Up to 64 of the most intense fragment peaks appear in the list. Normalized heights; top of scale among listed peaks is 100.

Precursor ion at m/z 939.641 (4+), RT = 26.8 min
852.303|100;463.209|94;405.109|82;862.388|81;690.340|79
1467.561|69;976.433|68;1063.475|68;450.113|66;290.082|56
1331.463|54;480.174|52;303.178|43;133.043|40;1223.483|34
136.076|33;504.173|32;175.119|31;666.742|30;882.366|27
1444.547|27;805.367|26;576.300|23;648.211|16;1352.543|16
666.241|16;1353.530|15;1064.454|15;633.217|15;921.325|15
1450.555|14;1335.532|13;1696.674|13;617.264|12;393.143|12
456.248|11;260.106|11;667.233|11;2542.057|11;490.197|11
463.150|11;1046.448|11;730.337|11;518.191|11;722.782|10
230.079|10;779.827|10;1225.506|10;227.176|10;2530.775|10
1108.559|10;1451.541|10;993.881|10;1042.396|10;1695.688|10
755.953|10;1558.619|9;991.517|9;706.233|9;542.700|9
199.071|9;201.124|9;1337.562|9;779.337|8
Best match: C[+57.0215]EC[+57.0215]PTGFSYNDLLLVC[+57.0215]EDIDEC[+57.0215]SNGDNLC[+57.0215]QR selected as M+2
Confidence: high
Molecular formula: C151H233N43O59S5
Bonds covered: 20 of 30
From protein: Fibrillin-2 (FBN2, P35556)
Protein positions: 1833-1863
Taxon: Homo sapiens
Precursor neutral mass: 3754.535 Da (M+2 peak)
Explained peaks:
133.043: a1
136.076: imm Y
175.119: y1
227.176: int. LL
230.079: int. ND
260.106: int. VC[+57.0215]
290.082: b2
303.178: y2
393.143: int. YND
405.109: int. C[+57.0215]ED
450.113: b3
456.248: int. NDLL
463.209: y3
480.174: int. SYND
518.191: int. C[+57.0215]EDI
576.300: y4
648.211: b5
690.340: y5
805.367: y6
852.303: b7
862.388: y7
921.325: b8-18
976.433: y8
1042.396: y17(2+)
1046.448: y9-17
1063.475: y9
1223.483: y10
1331.463: b11
1335.532: y11-17
1352.543: y11
1444.547: b12
1450.555: y12-17
1467.561: y12
1695.688: y14

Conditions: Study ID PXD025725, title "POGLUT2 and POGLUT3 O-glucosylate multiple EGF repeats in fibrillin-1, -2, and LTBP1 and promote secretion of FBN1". The sample is from Homo sapiens. Conditions of this sample: strain: HEK293T; material: recombinant protein purified from conditioned medium; genotype: POGLUT2 and POGLUT3 double knockout; protein: FBN2 C-terminal fragment. The protease here was trypsin. The instrument in this experiment was Q Exactive; ions were fragmented by HCD.